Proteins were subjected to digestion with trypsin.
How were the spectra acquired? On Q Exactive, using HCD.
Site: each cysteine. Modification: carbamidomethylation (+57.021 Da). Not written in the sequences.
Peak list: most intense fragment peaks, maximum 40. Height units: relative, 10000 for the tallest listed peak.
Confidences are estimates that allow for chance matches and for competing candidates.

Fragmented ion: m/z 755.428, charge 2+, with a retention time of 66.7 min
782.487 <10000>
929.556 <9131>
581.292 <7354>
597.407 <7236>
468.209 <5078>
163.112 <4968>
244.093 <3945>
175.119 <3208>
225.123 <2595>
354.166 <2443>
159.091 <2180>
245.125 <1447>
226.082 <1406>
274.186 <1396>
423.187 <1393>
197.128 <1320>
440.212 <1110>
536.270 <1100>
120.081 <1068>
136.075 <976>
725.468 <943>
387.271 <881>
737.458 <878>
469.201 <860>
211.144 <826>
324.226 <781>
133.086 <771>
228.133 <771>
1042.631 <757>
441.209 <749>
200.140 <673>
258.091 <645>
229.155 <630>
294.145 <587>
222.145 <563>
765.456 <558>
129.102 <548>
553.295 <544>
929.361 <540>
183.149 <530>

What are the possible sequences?
(pyro)-QLENLFGQPLLVR [99%]

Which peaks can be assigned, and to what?
120.08 Imm-F; 175.12 y1; 183.15 internal PL-CO; 197.13 a2; 200.14 internal NL-CO; 211.14 internal PL; 225.12 b2; 226.08 internal EN-H2O; 228.13 internal NL; 244.09 internal EN; 274.19 y2; 324.23 internal PLL; 354.17 b3; 387.27 y3; 440.21 a4; 468.21 b4; 553.30 a5; 581.29 b5; 597.41 y5; 725.47 y6; 765.46 y7-NH3; 782.49 y7; 929.56 y8; 1042.63 y9

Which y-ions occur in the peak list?
y1, y2, y3, y5, y6, y7, y8 and y9.

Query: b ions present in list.
b2, b3, b4 and b5.

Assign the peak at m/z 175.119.
The identity of the m/z 175.119 peak is y1: the last residue (R), charge 1+.